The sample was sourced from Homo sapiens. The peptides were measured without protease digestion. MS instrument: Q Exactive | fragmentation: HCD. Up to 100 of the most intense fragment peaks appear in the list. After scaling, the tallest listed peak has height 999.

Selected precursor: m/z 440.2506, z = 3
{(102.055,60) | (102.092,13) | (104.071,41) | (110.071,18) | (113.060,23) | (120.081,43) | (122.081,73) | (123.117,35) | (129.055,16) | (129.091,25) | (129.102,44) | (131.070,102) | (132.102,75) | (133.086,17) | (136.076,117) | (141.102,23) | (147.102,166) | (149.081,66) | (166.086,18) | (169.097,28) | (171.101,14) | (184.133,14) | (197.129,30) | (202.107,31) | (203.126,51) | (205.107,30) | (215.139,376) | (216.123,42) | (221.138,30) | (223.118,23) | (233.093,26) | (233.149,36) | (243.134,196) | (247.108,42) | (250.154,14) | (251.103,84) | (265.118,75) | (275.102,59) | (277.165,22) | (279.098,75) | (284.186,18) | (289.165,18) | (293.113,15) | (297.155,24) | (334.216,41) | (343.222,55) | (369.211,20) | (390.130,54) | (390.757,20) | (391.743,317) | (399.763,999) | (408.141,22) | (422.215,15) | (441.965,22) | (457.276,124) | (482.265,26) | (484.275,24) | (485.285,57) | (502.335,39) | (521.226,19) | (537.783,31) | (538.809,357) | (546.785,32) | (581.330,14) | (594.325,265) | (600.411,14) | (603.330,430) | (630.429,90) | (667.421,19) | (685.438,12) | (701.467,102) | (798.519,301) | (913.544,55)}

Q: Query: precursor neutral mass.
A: The neutral mass is 1317.730 Da, from (m/z − 1.00728) × 3.

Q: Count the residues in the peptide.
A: Its length is 11 residues.

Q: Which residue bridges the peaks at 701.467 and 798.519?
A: The separation is 97.052, consistent with proline (P) at residue mass 97.053.

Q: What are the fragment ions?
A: 102.055 immonium E; 132.102 y1; 136.076 immonium Y; 141.102 int(PA-CO); 169.097 int(PA); 215.139 a2; 233.149 y2; 243.134 b2; 251.103 int(YD-CO); 265.118 int(EY-CO); 275.102 int(EY-H2O); 279.098 int(YD); 293.113 int(EY); 390.130 int(EYD-H2O); 390.757 y7-H2O^2+; 399.763 y7^2+; 408.141 int(EYD); 457.276 y8^2+; 502.335 y4; 521.226 b4; 538.809 y9^2+; 594.325 b10^2+; 603.330 y10^2+; 630.429 y5; 667.421 int(PAKRIT); 701.467 y6; 798.519 y7; 913.544 y8

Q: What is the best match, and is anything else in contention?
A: LEYDPAKRITL (almost certain)

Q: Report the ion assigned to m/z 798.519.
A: The signal at m/z 798.519 corresponds to y7, namely the last 7 residues (PAKRITL), charge 1+.

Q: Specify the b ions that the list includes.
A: b2, b4 and b10.

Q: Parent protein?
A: Dual specificity protein kinase CLK1 (CLK1, P49759), residues 458 to 468.

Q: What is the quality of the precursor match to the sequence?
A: The mass error is +0.5 ppm, as the calculated m/z is 440.2504.